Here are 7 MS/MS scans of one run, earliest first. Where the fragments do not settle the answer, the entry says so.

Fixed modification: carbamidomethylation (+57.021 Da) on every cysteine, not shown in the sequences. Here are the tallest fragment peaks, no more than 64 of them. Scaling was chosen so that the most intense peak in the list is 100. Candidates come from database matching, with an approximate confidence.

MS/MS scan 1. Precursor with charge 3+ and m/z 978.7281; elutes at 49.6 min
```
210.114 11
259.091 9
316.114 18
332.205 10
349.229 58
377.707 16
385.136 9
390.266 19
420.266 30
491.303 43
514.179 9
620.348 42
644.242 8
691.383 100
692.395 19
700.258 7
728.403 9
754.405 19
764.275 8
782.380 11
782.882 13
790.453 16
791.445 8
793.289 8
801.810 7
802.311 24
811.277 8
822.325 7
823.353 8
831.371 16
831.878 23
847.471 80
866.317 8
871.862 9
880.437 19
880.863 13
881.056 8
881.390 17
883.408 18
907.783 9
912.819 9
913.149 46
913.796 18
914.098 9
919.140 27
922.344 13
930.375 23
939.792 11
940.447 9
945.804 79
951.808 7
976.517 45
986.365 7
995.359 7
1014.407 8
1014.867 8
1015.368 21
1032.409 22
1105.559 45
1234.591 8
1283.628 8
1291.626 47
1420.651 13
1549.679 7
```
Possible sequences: {"QAHSSSGM(ox)TEGS(ph)EEEGEEEGVAEAAPAR(+6)": "good"}
Mods: oxidation on M8, phosphorylation on S12 and a heavy SILAC label on R28
Order not shown by the fragments: Q1-M8, T9-E10, G11-E14, P26-R28
Labelled peaks:
```
210.114 11 unassigned
259.091 9 internal-EE
316.114 18 internal-EEG
332.205 10 y_3-NH3
349.229 58 y_3
377.707 16 unassigned
385.136 9 unassigned
390.266 19 unassigned
420.266 30 y_4
491.303 43 y_5
514.179 9 unassigned
620.348 42 y_6
644.242 8 b_13-H3PO4(2+)
691.383 100 y_7
692.395 19 unassigned
700.258 7 unassigned
728.403 9 unassigned
754.405 19 unassigned
764.275 8 unassigned
782.380 11 unassigned
782.882 13 unassigned
790.453 16 y_8
791.445 8 unassigned
793.289 8 unassigned
801.810 7 b_16-H3PO4(2+)
802.311 24 b_8
811.277 8 unassigned
822.325 7 unassigned
823.353 8 unassigned
831.371 16 y_16-NH3(2+)
831.878 23 y_16-NH3(2+) 13C
847.471 80 y_9
866.317 8 b_17-H3PO4(2+)
871.862 9 unassigned
880.437 19 unassigned
880.863 13 unassigned
881.056 8 unassigned
881.390 17 unassigned
883.408 18 unassigned
907.783 9 unassigned
912.819 9 unassigned
913.149 46 unassigned
913.796 18 unassigned
914.098 9 unassigned
919.140 27 unassigned
922.344 13 unassigned
930.375 23 unassigned
939.792 11 unassigned
940.447 9 unassigned
945.804 79 unassigned
951.808 7 unassigned
976.517 45 y_10
986.365 7 unassigned
995.359 7 b_19-H3PO4(2+)
1014.407 8 unassigned
1014.867 8 unassigned
1015.368 21 b_10-NH3
1032.409 22 b_10
1105.559 45 y_11
1234.591 8 y_12
1283.628 8 unassigned
1291.626 47 y_13
1420.651 13 y_14
1549.679 7 unassigned
```

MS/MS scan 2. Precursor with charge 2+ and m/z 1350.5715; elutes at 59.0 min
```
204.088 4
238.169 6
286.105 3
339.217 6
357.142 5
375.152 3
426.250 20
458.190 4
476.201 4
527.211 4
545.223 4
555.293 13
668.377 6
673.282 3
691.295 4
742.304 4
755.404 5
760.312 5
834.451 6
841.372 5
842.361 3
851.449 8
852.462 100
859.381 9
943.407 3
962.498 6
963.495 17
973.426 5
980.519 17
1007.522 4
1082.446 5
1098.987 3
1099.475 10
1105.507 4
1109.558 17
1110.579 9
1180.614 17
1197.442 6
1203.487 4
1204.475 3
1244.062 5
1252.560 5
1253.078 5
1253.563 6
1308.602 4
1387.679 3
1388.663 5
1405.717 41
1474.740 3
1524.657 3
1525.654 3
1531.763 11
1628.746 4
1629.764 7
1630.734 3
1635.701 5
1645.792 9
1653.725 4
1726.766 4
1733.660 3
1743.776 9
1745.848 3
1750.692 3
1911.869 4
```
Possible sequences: {"DTSATSQS(ph)VNGS(ph)PQAEQPSLESTSK(+4)": "good"}
Mods: phosphorylation on S8, phosphorylation on S12 and a SILAC label on K25
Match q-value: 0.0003
Order not shown by the fragments: D1-A4, S6-Q7, S8-V9, N10-S12, P13-Q14, S24-K25
Labelled peaks:
```
204.088 4 unassigned
238.169 6 y_2
286.105 3 b_3-H2O
339.217 6 y_3
357.142 5 b_4-H2O
375.152 3 b_4
426.250 20 y_4
458.190 4 b_5-H2O
476.201 4 b_5
527.211 4 unassigned
545.223 4 b_6-H2O
555.293 13 y_5
668.377 6 y_6
673.282 3 b_7-H2O
691.295 4 b_7
742.304 4 unassigned
755.404 5 y_7
760.312 5 b_8-H3PO4
834.451 6 y_8-H2O
841.372 5 unassigned
842.361 3 unassigned
851.449 8 unassigned
852.462 100 y_8
859.381 9 b_9-H3PO4
943.407 3 unassigned
962.498 6 y_9-H2O
963.495 17 y_9-NH3
973.426 5 b_10-H3PO4
980.519 17 y_9
1007.522 4 unassigned
1082.446 5 unassigned
1098.987 3 unassigned
1099.475 10 unassigned
1105.507 4 unassigned
1109.558 17 y_10
1110.579 9 unassigned
1180.614 17 y_11
1197.442 6 b_12-H3PO4
1203.487 4 unassigned
1204.475 3 unassigned
1244.062 5 y_24-H3PO4(2+)
1252.560 5 unassigned
1253.078 5 unassigned
1253.563 6 unassigned
1308.602 4 unassigned
1387.679 3 unassigned
1388.663 5 unassigned
1405.717 41 y_13
1474.740 3 y_14-H3PO4
1524.657 3 unassigned
1525.654 3 unassigned
1531.763 11 y_15-H3PO4
1628.746 4 unassigned
1629.764 7 unassigned
1630.734 3 unassigned
1635.701 5 unassigned
1645.792 9 y_16-H3PO4
1653.725 4 unassigned
1726.766 4 y_16-NH3
1733.660 3 unassigned
1743.776 9 y_16
1745.848 3 unassigned
1750.692 3 b_17-H3PO4
1911.869 4 y_18-H3PO4
```

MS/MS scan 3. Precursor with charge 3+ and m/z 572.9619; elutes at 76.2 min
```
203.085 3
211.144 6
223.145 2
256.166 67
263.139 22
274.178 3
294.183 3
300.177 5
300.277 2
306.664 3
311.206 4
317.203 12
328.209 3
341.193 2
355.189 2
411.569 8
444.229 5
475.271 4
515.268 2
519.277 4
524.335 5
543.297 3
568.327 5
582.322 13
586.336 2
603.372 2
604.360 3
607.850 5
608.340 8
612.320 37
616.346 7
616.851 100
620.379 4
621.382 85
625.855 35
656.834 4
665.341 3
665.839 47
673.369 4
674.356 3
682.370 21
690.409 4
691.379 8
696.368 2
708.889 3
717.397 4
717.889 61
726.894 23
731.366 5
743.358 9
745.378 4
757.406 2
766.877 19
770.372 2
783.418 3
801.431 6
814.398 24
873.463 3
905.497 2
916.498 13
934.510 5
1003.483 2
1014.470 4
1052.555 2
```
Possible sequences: {"ALAMPGR(+6)PES(ph)PPVFR(+6)": "firm"}
Mods: a heavy SILAC label on R7, phosphorylation on S10 and a heavy SILAC label on R15
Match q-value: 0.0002
Order not shown by the fragments: A1-L2, P5-R7, P8-S10, P12-V13, F14-R15
Labelled peaks:
```
203.085 3 internal-AM
211.144 6 unassigned
223.145 2 unassigned
256.166 67 b_3
263.139 22 unassigned
274.178 3 unassigned
294.183 3 internal-PPV
300.177 5 unassigned
300.277 2 unassigned
306.664 3 unassigned
311.206 4 unassigned
317.203 12 internal-PGR(+6)
328.209 3 y_2
341.193 2 unassigned
355.189 2 unassigned
411.569 8 unassigned
444.229 5 unassigned
475.271 4 unassigned
515.268 2 unassigned
519.277 4 unassigned
524.335 5 y_4
543.297 3 internal-PGR(+6)PE
568.327 5 y_10-H3PO4(2+)
582.322 13 unassigned
586.336 2 unassigned
603.372 2 unassigned
604.360 3 y_5-NH3
607.850 5 unassigned
608.340 8 unassigned
612.320 37 unassigned
616.346 7 unassigned
616.851 100 y_11-H3PO4(2+)
620.379 4 unassigned
621.382 85 y_5
625.855 35 unassigned
656.834 4 y_11-H2O(2+)
665.341 3 unassigned
665.839 47 y_11(2+)
673.369 4 unassigned
674.356 3 unassigned
682.370 21 y_12-H3PO4(2+)
690.409 4 y_6-H3PO4
691.379 8 unassigned
696.368 2 unassigned
708.889 3 unassigned
717.397 4 unassigned
717.889 61 y_13-H3PO4(2+)
726.894 23 unassigned
731.366 5 y_12(2+)
743.358 9 unassigned
745.378 4 unassigned
757.406 2 unassigned
766.877 19 y_13(2+)
770.372 2 y_6-H2O
783.418 3 b_8-NH3
801.431 6 unassigned
814.398 24 unassigned
873.463 3 unassigned
905.497 2 unassigned
916.498 13 y_8-H3PO4
934.510 5 unassigned
1003.483 2 unassigned
1014.470 4 y_8
1052.555 2 unassigned
```

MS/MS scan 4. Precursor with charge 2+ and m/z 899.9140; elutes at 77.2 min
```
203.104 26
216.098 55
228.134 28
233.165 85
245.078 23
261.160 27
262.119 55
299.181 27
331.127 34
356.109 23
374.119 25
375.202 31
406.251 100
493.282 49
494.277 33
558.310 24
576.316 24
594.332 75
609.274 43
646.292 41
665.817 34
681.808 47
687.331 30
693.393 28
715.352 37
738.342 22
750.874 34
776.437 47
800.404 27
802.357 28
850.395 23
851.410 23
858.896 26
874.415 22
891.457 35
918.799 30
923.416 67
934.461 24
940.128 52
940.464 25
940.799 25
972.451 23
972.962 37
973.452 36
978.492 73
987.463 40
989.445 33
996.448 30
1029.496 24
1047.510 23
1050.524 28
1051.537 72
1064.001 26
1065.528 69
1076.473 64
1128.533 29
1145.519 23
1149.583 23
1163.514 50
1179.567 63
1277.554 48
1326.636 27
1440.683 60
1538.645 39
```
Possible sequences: {"LFGGFNSSDT(ph)VTSPQR(+6)": "good"}
Mods: phosphorylation on T10 and a heavy SILAC label on R16
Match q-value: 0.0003
Order not shown by the fragments: L1-F2, P14-R16
Labelled peaks:
```
203.104 26 unassigned
216.098 55 unassigned
228.134 28 unassigned
233.165 85 a_2
245.078 23 unassigned
261.160 27 b_2
262.119 55 internal-FN
299.181 27 unassigned
331.127 34 unassigned
356.109 23 unassigned
374.119 25 unassigned
375.202 31 b_4
406.251 100 y_3
493.282 49 y_4
494.277 33 unassigned
558.310 24 unassigned
576.316 24 y_5-H2O
594.332 75 y_5
609.274 43 unassigned
646.292 41 unassigned
665.817 34 unassigned
681.808 47 unassigned
687.331 30 unassigned
693.393 28 y_6
715.352 37 unassigned
738.342 22 unassigned
750.874 34 unassigned
776.437 47 y_7-H3PO4
800.404 27 unassigned
802.357 28 unassigned
850.395 23 unassigned
851.410 23 unassigned
858.896 26 unassigned
874.415 22 y_7
891.457 35 y_8-H3PO4
918.799 30 unassigned
923.416 67 unassigned
934.461 24 unassigned
940.128 52 unassigned
940.464 25 unassigned
940.799 25 unassigned
972.451 23 unassigned
972.962 37 unassigned
973.452 36 unassigned
978.492 73 y_9-H3PO4
987.463 40 unassigned
989.445 33 y_8
996.448 30 unassigned
1029.496 24 unassigned
1047.510 23 unassigned
1050.524 28 unassigned
1051.537 72 unassigned
1064.001 26 unassigned
1065.528 69 y_10-H3PO4
1076.473 64 y_9
1128.533 29 unassigned
1145.519 23 unassigned
1149.583 23 unassigned
1163.514 50 y_10
1179.567 63 y_11-H3PO4
1277.554 48 y_11
1326.636 27 y_12-H3PO4
1440.683 60 y_14-H3PO4
1538.645 39 y_14
```

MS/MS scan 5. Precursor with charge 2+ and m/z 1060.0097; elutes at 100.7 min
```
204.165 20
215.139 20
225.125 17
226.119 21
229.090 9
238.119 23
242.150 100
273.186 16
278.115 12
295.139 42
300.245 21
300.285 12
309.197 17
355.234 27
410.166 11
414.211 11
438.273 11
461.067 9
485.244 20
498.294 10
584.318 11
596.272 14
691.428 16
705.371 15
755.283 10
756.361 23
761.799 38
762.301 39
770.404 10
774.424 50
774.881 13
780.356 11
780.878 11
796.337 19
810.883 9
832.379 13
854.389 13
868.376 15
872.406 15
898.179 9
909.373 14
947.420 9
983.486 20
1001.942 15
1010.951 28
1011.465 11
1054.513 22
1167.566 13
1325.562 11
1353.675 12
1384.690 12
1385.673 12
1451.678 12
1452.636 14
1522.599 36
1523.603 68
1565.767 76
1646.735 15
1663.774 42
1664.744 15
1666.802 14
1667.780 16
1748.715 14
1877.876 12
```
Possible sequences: {"LQITPDSNGEQFSS(ph)LIQR(+6)": "speculative", "LQITPDSNGEQFS(ph)SLIQR(+6)": "speculative"}
Labelled peaks, taking the likeliest candidate:
```
204.165 20 unassigned
215.139 20 unassigned
225.125 17 b_2-NH3
226.119 21 unassigned
229.090 9 unassigned
238.119 23 unassigned
242.150 100 b_2
273.186 16 unassigned
278.115 12 unassigned
295.139 42 unassigned
300.245 21 unassigned
300.285 12 unassigned
309.197 17 y_2
355.234 27 b_3
410.166 11 unassigned
414.211 11 unassigned
438.273 11 b_4-H2O
461.067 9 unassigned
485.244 20 unassigned
498.294 10 unassigned
584.318 11 unassigned
596.272 14 unassigned
691.428 16 y_6-H3PO4
705.371 15 unassigned
755.283 10 unassigned
756.361 23 unassigned
761.799 38 unassigned
762.301 39 unassigned
770.404 10 unassigned
774.424 50 unassigned
774.881 13 unassigned
780.356 11 unassigned
780.878 11 unassigned
796.337 19 unassigned
810.883 9 unassigned
832.379 13 y_14(2+)
854.389 13 unassigned
868.376 15 unassigned
872.406 15 unassigned
898.179 9 unassigned
909.373 14 unassigned
947.420 9 unassigned
983.486 20 unassigned
1001.942 15 unassigned
1010.951 28 unassigned
1011.465 11 unassigned
1054.513 22 unassigned
1167.566 13 unassigned
1325.562 11 unassigned
1353.675 12 y_12-H3PO4
1384.690 12 unassigned
1385.673 12 unassigned
1451.678 12 y_12
1452.636 14 unassigned
1522.599 36 unassigned
1523.603 68 unassigned
1565.767 76 y_14-H3PO4
1646.735 15 y_14-NH3
1663.774 42 unassigned
1664.744 15 unassigned
1666.802 14 y_15-H3PO4
1667.780 16 unassigned
1748.715 14 unassigned
1877.876 12 y_16
```

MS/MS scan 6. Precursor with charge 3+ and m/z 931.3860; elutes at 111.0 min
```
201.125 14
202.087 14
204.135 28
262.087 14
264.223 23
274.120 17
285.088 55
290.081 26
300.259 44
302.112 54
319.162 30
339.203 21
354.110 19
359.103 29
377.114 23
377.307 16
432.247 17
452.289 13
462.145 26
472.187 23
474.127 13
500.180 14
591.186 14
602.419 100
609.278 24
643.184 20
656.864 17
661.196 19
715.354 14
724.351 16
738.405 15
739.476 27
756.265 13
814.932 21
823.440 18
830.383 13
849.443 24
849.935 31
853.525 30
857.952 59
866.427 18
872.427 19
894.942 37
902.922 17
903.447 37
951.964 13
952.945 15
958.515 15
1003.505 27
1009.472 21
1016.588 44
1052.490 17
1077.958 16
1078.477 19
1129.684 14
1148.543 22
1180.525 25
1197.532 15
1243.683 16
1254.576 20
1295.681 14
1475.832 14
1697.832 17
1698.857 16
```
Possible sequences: {"WDCESICS(ph)TYS(ph)NLYNHPQLIK(+4)": "fair", "WDCESICST(ph)YS(ph)NLYNHPQLIK(+4)": "speculative"}
Labelled peaks, taking the likeliest candidate:
```
201.125 14 unassigned
202.087 14 unassigned
204.135 28 unassigned
262.087 14 unassigned
264.223 23 y_2
274.120 17 a_2
285.088 55 unassigned
290.081 26 unassigned
300.259 44 unassigned
302.112 54 b_2
319.162 30 unassigned
339.203 21 internal-PQL
354.110 19 unassigned
359.103 29 internal-CES-H2O
377.114 23 internal-CES
377.307 16 y_3
432.247 17 unassigned
452.289 13 internal-PQLI
462.145 26 b_3
472.187 23 unassigned
474.127 13 unassigned
500.180 14 unassigned
591.186 14 b_4
602.419 100 y_5
609.278 24 unassigned
643.184 20 unassigned
656.864 17 y_11-H3PO4(2+)
661.196 19 unassigned
715.354 14 unassigned
724.351 16 unassigned
738.405 15 y_12-H3PO4(2+)
739.476 27 y_6
756.265 13 unassigned
814.932 21 unassigned
823.440 18 unassigned
830.383 13 unassigned
849.443 24 unassigned
849.935 31 unassigned
853.525 30 y_7
857.952 59 unassigned
866.427 18 unassigned
872.427 19 y_14-H3PO4(2+)
894.942 37 unassigned
902.922 17 unassigned
903.447 37 unassigned
951.964 13 unassigned
952.945 15 unassigned
958.515 15 unassigned
1003.505 27 unassigned
1009.472 21 unassigned
1016.588 44 y_8
1052.490 17 y_17-H3PO4(2+)
1077.958 16 unassigned
1078.477 19 unassigned
1129.684 14 y_9
1148.543 22 unassigned
1180.525 25 unassigned
1197.532 15 unassigned
1243.683 16 unassigned
1254.576 20 unassigned
1295.681 14 unassigned
1475.832 14 unassigned
1697.832 17 unassigned
1698.857 16 unassigned
```

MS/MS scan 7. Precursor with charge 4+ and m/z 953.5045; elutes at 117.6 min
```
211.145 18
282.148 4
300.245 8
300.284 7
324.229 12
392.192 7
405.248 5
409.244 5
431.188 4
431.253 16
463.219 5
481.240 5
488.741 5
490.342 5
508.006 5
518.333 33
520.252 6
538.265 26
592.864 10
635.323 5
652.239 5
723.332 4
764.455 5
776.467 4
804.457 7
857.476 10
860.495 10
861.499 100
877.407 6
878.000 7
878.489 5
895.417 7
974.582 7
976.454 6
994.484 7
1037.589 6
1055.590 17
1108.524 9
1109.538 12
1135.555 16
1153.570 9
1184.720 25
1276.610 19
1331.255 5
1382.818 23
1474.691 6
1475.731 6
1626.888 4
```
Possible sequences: {"AS(ph)PATQPPPLLPPSATGPDATVGGPAPTPLLPPSATASVK(+4)": "tentative", "ASPAT(ph)QPPPLLPPSATGPDATVGGPAPTPLLPPSATASVK(+4)": "speculative"}
Labelled peaks, taking the likeliest candidate:
```
211.145 18 internal-PL
282.148 4 unassigned
300.245 8 unassigned
300.284 7 unassigned
324.229 12 internal-PLL
392.192 7 unassigned
405.248 5 internal-PPPL
409.244 5 internal-PTPL
431.188 4 unassigned
431.253 16 y_9(2+)
463.219 5 unassigned
481.240 5 unassigned
488.741 5 unassigned
490.342 5 unassigned
508.006 5 unassigned
518.333 33 internal-PPPLL
520.252 6 unassigned
538.265 26 b_6-H3PO4
592.864 10 y_12(2+)
635.323 5 unassigned
652.239 5 unassigned
723.332 4 unassigned
764.455 5 unassigned
776.467 4 unassigned
804.457 7 unassigned
857.476 10 unassigned
860.495 10 unassigned
861.499 100 y_9
877.407 6 unassigned
878.000 7 unassigned
878.489 5 unassigned
895.417 7 unassigned
974.582 7 y_10
976.454 6 unassigned
994.484 7 unassigned
1037.589 6 unassigned
1055.590 17 b_11-H3PO4
1108.524 9 unassigned
1109.538 12 unassigned
1135.555 16 b_11-H2O
1153.570 9 b_11
1184.720 25 y_12
1276.610 19 unassigned
1331.255 5 unassigned
1382.818 23 y_14
1474.691 6 unassigned
1475.731 6 unassigned
1626.888 4 unassigned
```

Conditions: Derived from Homo sapiens. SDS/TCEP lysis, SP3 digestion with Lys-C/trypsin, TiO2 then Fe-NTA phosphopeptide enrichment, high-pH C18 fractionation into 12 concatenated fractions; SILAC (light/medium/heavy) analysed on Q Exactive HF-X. The sample: strain: Jurkat (CD22BBz CAR clone) co-incubated with NALM6; material: cells; time: 15 min co-incubation; extract: phosphopeptides (TiO2 and Fe-NTA enrichment); fraction: high pH fraction 5. Proteolytic enzyme: trypsin. Fragmentation was carried out by HCD, with Q Exactive HF-X as the instrument.